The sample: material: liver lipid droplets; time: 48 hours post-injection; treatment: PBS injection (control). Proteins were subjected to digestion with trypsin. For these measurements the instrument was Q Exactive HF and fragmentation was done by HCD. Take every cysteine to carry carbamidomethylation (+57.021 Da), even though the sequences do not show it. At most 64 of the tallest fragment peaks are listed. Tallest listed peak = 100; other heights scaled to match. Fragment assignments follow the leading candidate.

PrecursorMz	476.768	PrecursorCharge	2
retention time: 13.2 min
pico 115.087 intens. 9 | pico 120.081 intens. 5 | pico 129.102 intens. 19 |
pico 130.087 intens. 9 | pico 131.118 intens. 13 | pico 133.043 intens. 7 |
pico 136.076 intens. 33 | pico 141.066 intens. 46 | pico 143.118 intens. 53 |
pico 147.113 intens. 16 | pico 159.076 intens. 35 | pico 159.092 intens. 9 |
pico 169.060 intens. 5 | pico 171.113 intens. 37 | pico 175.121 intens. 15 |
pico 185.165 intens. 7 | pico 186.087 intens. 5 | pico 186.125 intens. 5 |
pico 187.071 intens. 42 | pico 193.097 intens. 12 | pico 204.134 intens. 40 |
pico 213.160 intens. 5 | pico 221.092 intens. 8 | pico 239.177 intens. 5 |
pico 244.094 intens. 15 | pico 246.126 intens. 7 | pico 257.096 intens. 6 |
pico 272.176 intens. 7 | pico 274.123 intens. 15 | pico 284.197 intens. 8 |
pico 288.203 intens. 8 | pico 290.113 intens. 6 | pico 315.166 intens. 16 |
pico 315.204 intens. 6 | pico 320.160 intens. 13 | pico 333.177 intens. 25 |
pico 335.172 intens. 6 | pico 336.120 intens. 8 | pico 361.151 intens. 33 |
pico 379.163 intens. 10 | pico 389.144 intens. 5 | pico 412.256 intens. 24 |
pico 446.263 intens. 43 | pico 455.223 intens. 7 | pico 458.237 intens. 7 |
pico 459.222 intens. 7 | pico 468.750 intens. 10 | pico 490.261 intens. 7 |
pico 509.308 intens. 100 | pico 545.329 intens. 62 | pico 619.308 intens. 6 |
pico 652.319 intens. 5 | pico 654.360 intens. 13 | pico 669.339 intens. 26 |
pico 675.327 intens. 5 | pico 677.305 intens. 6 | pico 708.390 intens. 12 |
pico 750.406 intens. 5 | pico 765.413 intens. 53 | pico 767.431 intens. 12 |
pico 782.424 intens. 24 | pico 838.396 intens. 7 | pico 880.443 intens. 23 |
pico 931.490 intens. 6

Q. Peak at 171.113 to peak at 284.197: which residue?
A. Measured gap 113.084 versus residue mass 113.084: a match to leucine or isoleucine (L/I).

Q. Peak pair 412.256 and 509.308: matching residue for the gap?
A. The residue mass of proline (P) is 97.053, which matches the gap of 97.052.

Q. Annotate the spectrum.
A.
- y1, 147.113
- y3, 315.204
- y4, 412.256
- y5, 509.308
- y6, 669.339
- y6²⁺, 335.172
- y7, 782.424
- b2, 171.113
- b3, 284.197
- y1-H2O, 129.102
- y1-NH3, 130.087
- a2, 143.118
- immonium C(cam), 133.043

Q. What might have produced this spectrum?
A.
1. AVLCPPPAK: 99%
Probably mixed in: ADGYVLEGK [z=2] - b2 187.071, y2 204.134, b3 244.094, y3 333.177, y4 446.263, y5 545.329, b6 619.308, y6 708.390, y7 765.413, y8 880.443